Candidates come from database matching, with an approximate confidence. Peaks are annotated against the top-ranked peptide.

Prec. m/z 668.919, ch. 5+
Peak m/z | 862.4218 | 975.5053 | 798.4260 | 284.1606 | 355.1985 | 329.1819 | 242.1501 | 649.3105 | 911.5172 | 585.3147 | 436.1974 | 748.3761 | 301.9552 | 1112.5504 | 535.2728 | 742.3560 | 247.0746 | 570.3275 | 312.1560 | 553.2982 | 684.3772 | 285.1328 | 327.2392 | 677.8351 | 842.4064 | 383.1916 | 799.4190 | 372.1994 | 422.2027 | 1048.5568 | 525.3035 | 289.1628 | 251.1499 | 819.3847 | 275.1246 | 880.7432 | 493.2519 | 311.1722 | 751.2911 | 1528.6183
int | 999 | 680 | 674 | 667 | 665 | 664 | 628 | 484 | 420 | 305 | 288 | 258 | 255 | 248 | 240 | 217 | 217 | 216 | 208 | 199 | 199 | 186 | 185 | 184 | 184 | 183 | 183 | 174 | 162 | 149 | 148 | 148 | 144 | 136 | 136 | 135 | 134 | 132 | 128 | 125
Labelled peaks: y2+ 289.1628, y3+ 436.1974, y4+ 535.2728, y5+ 649.3105, y6+ 748.3761, y7+ 862.4218, y8+ 975.5053, y9+ 1112.5504, y12++ 677.8351, y13++ 742.3560, y15++ 842.4064, y23+++ 880.7432, b3+ 329.1819, b6+ 570.3275, y3-CH4SO+ 372.1994, y5-CH4SO+ 585.3147, y6-CH4SO+ 684.3772, y7-CH4SO+ 798.4260, b3-H2O+ 311.1722, b3-NH3+ 312.1560, b4-NH3+ 383.1916, b6-NH3+ 553.2982, internal LAG 242.1501, internal MD 247.0746, internal HL 251.1499, internal HH 275.1246, internal FH 285.1328, internal QHLN 493.2519
Match: TNLAGLMDGYFHHEASIEGGQHLNVNVM[+15.9949]NR - very likely
PTMs: oxidation on M28
Theoretical neutral mass: 3339.5513 Da
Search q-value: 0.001
Measured neutral mass: 3339.559 Da

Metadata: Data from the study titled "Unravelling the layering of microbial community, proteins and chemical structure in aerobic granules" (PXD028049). Experimental condition: organism: microbial community (aerobic granular sludge); extract: cation exchange resin layer extraction, protein. The protein sample was treated with trypsin for digestion. Recorded on Q Exactive HF.